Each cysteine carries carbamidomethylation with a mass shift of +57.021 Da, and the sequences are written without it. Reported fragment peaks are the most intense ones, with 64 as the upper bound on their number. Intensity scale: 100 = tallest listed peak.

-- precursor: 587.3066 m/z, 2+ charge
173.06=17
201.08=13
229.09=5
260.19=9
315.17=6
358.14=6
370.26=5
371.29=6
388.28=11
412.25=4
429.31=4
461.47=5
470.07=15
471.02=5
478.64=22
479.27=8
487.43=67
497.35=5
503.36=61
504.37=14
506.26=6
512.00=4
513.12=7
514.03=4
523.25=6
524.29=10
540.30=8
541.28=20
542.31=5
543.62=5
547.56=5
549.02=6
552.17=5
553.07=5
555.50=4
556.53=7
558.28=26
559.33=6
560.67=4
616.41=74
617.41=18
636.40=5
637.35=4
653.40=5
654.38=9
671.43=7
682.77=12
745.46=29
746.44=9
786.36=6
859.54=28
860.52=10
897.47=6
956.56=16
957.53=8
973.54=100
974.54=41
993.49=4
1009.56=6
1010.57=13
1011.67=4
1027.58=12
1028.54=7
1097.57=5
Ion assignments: 260.19 -> y2 +IK, 388.28 -> y3 +Q, 503.36 -> y4 +D, 616.41 -> y5 +L, 745.46 -> y6 +E, 859.54 -> y7 +N, 973.54 -> y8 +N, 487.43 -> y8^2, 201.08 -> b2 +SI, 315.17 -> b3 +N, 429.31 -> b4 +N, 558.28 -> b5 +E, 671.43 -> b6 +L, 786.36 -> b7 +D, 1027.58 -> b9 +QI, 370.26 -> y3-H2O, 371.29 -> y3-NH3, 956.56 -> y8-NH3, 412.25 -> b4-NH3, 540.30 -> b5-H2O, 541.28 -> b5-NH3, 653.40 -> b6-H2O, 654.38 -> b6-NH3, 897.47 -> b8-NH3, 1009.56 -> b9-H2O, 1010.57 -> b9-NH3, 173.06 -> a2, 504.37 -> y4+i, 542.31 -> b5-NH3+i, 559.33 -> b5+i, 617.41 -> y5+i, 746.44 -> y6+i, 860.52 -> y7+i, 957.53 -> y8-NH3+i, 974.54 -> y8+i, 1011.67 -> b9-NH3+i, 1028.54 -> b9+i
Match: SINNELDQIK (confidence 99%)
Elemental formula: C49H84N14O19
Precursor error: -4.3 ppm
Share of listed intensity explained: 80%
Cleavages seen: 8 of 9
Observed mass: 1172.599 Da
Residues whose order the peaks leave open: S1-I2

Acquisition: The study covers Mesomycoplasma hyopneumoniae 232 and Mycoplasma feriruminatoris. Sample details: strain: 232; material: cells; medium: Hayflick medium without glucose with 0.5% sodium pyruvate; time: 48 h growth. Protease used: trypsin. Acquisition details: instrument LTQ Orbitrap Velos, fragmentation CID. The fragment scans are low resolution (about ±0.5 m/z).